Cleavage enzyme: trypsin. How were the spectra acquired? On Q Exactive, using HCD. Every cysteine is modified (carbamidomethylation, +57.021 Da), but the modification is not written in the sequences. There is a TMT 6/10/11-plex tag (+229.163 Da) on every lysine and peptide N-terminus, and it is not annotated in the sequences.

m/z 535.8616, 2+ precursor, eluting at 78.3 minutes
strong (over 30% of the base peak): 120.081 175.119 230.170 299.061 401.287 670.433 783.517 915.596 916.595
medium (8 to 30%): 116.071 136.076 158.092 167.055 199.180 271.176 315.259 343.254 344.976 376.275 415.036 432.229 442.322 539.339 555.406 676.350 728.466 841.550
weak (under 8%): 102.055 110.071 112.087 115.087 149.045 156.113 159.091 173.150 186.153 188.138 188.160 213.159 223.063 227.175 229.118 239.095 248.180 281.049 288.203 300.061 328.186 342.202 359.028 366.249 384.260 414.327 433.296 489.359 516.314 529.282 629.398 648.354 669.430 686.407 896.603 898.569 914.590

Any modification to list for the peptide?
Nope.

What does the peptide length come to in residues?
Peptide length = 7 residues.

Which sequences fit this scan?
LVLDLIR (confidence 98%)

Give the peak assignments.
175.119: y1; 288.203: y2; 401.287: y3; 516.314: y4; 629.398: y5; 728.466: y6; 343.254: b1; 442.322: b2; 555.406: b3; 670.433: b4; 783.517: b5; 896.603: b6; 158.092: y1-NH3; 271.176: y2-NH3; 384.260: y3-NH3; 315.259: a1; 414.327: a2; 199.180: int. LI-CO; 213.159: int. VL; 227.175: int. LI; 229.118: int. LD; 328.186: int. VLD; 342.202: int. LDL; 112.087: imm(R-NH3); 230.170: intact tag

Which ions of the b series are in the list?
b1, b2, b3, b4, b5 and b6.

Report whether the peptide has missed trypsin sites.
Zero missed sites.

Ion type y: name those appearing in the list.
y1, y2, y3, y4, y5 and y6.